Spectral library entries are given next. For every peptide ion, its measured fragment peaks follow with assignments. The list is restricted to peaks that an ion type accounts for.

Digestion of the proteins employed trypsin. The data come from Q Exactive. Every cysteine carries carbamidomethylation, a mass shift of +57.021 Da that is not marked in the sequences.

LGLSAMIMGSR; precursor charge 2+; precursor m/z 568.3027
```text
* 104.053 → 3 = Imm-M
* 131.081 → 2 = SA-CO internal
* 143.118 → 12 = a2
* 145.061 → 2 = GS internal
* 158.092 → 2 = y1-NH3
* 159.077 → 2 = SA internal
* 171.113 → 23 = b2
* 173.129 → 6 = LS-CO internal
* 175.119 → 17 = y1
* 183.113 → 3 = LS-H2O internal
* 201.123 → 56 = LS internal
* 240.135 → 5 = GLS-H2O internal
* 254.150 → 6 = LSA-H2O internal
* 258.145 → 9 = GLS internal
* 272.161 → 3 = LSA internal
* 284.198 → 6 = b3
* 290.116 → 6 = SAM internal
* 302.147 → 3 = y3-NH3
* 319.172 → 16 = y3
* 329.183 → 6 = GLSA internal
* 353.218 → 2 = b4-H2O
* 403.198 → 2 = LSAM internal
* 433.183 → 9 = y4-NH3
* 442.269 → 2 = b5
* 450.213 → 27 = y4
* 563.297 → 35 = y5
* 694.339 → 55 = y6
* 765.374 → 48 = y7
* 834.398 → 6 = y8-H2O
* 852.403 → 100 = y8
* 965.484 → 10 = y9
* 1022.512 → 37 = y10
```
Conf.: confident, 99%

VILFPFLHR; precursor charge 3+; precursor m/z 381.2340
```text
* 120.081 → 63 = Imm-F
* 175.119 → 33 = y1
* 185.165 → 65 = a2
* 213.160 → 11 = b2
* 335.196 → 41 = y5++
* 425.263 → 44 = y3
* 572.330 → 45 = y4
* 669.383 → 100 = y5
```
Conf.: confident, 99%

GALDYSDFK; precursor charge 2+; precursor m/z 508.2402
```text
* 101.071 → 52 = a2
* 120.081 → 24 = Imm-F
* 129.066 → 30 = b2
* 129.102 → 39 = y1-H2O
* 130.087 → 17 = y1-NH3
* 136.076 → 34 = Imm-Y
* 147.113 → 43 = y1
* 201.122 → 23 = LD-CO internal
* 229.118 → 23 = LD internal
* 242.150 → 26 = b3
* 251.103 → 14 = YS internal
* 276.171 → 6 = y2-H2O
* 279.098 → 12 = DY internal
* 294.181 → 78 = y2
* 348.119 → 4 = DYS-H2O internal
* 366.129 → 12 = DYS internal
* 409.208 → 20 = y3
* 481.159 → 6 = DYSD internal
* 496.241 → 32 = y4
* 641.287 → 4 = y5-H2O
* 659.300 → 69 = y5
* 774.329 → 100 = y6
* 887.417 → 23 = y7
```
Conf.: confident, 99%